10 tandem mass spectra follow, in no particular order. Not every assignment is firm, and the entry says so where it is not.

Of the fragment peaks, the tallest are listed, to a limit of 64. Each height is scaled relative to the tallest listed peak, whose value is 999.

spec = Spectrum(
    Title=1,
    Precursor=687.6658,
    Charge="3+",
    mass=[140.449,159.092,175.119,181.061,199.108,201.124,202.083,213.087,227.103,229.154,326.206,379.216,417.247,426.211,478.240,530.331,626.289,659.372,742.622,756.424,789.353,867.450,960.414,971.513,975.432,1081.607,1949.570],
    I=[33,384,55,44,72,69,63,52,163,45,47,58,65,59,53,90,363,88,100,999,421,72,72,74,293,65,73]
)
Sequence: no confident match

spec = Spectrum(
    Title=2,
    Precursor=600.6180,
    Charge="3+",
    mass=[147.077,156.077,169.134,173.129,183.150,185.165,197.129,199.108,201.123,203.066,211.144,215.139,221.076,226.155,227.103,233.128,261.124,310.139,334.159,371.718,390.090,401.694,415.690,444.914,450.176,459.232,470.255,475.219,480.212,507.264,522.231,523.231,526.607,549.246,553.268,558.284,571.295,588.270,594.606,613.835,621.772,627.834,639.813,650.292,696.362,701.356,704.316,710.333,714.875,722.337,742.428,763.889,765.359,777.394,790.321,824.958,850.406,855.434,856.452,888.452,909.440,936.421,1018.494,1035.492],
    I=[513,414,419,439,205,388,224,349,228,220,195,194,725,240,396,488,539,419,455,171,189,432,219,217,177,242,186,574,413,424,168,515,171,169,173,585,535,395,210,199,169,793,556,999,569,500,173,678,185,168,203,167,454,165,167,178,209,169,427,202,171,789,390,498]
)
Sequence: no peptide assigned

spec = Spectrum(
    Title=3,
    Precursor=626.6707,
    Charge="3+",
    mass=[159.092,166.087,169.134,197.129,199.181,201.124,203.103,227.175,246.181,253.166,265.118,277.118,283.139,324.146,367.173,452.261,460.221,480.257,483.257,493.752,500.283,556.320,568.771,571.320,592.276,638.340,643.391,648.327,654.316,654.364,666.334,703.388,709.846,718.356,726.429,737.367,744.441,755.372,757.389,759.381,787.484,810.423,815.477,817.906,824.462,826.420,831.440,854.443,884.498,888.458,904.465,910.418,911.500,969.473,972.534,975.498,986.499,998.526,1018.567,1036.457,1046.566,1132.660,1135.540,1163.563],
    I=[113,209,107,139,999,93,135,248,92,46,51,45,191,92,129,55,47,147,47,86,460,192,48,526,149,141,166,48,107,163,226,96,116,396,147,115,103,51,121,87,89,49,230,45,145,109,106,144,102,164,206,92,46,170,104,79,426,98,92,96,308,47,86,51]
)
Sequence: unknown

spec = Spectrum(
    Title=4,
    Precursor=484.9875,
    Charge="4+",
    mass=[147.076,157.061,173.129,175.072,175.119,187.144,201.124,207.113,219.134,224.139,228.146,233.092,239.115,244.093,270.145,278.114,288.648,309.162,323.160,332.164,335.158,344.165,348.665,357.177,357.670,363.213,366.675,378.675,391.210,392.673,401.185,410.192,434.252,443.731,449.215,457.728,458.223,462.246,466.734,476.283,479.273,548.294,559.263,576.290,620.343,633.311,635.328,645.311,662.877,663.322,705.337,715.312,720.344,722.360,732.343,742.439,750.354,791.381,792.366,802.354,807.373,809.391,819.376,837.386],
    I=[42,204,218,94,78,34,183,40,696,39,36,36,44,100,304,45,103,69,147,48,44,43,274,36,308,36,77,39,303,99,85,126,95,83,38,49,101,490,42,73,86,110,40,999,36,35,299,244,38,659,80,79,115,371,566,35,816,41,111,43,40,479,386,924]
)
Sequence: unknown

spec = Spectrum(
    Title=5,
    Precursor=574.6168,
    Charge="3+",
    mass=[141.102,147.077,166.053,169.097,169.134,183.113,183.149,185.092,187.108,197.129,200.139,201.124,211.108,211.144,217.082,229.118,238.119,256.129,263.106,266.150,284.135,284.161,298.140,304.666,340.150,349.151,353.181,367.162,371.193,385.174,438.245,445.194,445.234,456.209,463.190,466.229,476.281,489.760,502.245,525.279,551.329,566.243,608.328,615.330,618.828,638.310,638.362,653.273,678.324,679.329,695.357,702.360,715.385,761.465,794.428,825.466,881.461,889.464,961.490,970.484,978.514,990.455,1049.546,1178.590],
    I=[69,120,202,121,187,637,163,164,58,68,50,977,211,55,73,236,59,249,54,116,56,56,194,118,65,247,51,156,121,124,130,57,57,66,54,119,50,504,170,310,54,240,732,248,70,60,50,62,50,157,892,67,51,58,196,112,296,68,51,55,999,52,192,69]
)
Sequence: unknown

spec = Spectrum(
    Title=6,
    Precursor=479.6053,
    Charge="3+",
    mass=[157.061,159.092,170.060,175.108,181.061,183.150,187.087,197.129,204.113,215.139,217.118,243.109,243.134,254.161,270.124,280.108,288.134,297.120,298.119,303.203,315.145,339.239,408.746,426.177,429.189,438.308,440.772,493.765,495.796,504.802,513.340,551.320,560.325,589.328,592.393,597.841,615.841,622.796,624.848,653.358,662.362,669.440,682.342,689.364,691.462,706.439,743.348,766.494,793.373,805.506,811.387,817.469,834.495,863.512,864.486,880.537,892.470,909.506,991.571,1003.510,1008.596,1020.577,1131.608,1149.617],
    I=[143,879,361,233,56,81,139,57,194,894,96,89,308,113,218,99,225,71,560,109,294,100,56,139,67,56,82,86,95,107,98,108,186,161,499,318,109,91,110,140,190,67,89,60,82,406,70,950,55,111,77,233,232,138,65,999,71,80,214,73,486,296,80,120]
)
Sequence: none found

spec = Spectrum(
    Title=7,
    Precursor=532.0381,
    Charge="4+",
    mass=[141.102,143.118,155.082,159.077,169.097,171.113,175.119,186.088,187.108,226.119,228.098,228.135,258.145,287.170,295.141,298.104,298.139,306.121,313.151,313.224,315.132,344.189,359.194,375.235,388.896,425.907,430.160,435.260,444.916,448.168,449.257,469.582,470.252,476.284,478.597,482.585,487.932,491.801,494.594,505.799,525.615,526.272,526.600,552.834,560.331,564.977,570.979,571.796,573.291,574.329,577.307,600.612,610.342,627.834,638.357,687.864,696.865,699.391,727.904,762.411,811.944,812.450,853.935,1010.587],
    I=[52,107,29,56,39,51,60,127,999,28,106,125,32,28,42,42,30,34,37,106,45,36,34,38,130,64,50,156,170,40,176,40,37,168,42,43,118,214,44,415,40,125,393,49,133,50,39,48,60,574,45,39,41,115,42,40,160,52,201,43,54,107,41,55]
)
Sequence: VAGIKADKADKAAASGPASASAPA - 90%
Explained intensity: 28%
Ions assigned: [(187.11, "y2"), (258.15, "y3"), (171.11, "b2"), (228.14, "b3"), (699.39, "b15 2+"), (727.90, "b16 2+"), (811.94, "b18 2+"), (169.10, "y2-H2O"), (638.36, "b7-NH3"), (143.12, "a2"), (226.12, "int(GPA)"), (313.15, "int(ASGP)"), (313.22, "int(IKA)")]

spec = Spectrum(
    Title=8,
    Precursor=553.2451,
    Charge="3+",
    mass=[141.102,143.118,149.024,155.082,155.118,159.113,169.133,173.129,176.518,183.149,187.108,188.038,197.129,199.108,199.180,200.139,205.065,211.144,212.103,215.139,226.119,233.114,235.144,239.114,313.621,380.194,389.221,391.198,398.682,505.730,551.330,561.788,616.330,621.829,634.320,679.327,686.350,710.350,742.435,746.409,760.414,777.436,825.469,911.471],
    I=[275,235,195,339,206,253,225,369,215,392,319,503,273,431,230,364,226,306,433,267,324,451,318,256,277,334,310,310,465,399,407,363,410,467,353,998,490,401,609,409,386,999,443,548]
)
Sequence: unidentified

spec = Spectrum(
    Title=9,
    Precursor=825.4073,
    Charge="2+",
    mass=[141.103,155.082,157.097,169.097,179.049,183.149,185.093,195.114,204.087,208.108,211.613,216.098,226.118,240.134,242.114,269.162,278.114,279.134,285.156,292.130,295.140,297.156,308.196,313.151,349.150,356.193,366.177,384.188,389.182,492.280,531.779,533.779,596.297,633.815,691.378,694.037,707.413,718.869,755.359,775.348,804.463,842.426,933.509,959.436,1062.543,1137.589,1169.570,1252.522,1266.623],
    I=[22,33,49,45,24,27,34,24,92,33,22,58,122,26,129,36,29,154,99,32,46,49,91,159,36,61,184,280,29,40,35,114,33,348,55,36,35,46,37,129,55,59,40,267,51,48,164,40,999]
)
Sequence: SPGAAPPLPSPSKEEEG - 90%
Explained intensity: 74%
Ions assigned: [(775.35, "y7"), (959.44, "y9"), (1169.57, "y11"), (1266.62, "y12"), (633.82, "y12 2+"), (185.09, "b2"), (242.11, "b3"), (313.15, "b4"), (384.19, "b5"), (691.38, "b8"), (295.14, "b4-H2O"), (366.18, "b5-H2O"), (157.10, "a2"), (285.16, "a4"), (356.19, "a5"), (141.10, "int(AP-CO)"), (155.08, "int(PG)"), (169.10, "int(AP)"), (195.11, "int(PP)"), (226.12, "int(PGA)"), (240.13, "int(AAP)"), (297.16, "int(PGAA)"), (308.20, "int(PPL)"), (492.28, "int(PPLPS)")]

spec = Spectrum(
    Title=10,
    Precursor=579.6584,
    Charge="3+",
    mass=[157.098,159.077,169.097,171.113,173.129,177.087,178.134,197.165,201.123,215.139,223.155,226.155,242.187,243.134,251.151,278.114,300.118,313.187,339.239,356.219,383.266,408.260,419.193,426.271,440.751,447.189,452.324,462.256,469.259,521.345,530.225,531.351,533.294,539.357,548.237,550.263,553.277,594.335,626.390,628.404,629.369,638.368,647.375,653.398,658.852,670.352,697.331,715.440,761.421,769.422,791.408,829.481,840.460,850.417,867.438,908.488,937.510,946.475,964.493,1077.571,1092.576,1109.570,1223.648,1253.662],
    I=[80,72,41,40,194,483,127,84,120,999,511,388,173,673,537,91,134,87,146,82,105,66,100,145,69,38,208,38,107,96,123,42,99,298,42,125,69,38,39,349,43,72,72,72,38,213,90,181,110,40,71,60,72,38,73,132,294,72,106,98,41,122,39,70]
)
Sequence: no reliable match

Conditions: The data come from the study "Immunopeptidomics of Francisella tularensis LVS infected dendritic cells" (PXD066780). Undigested sample; no protease applied. MS instrument: Q Exactive.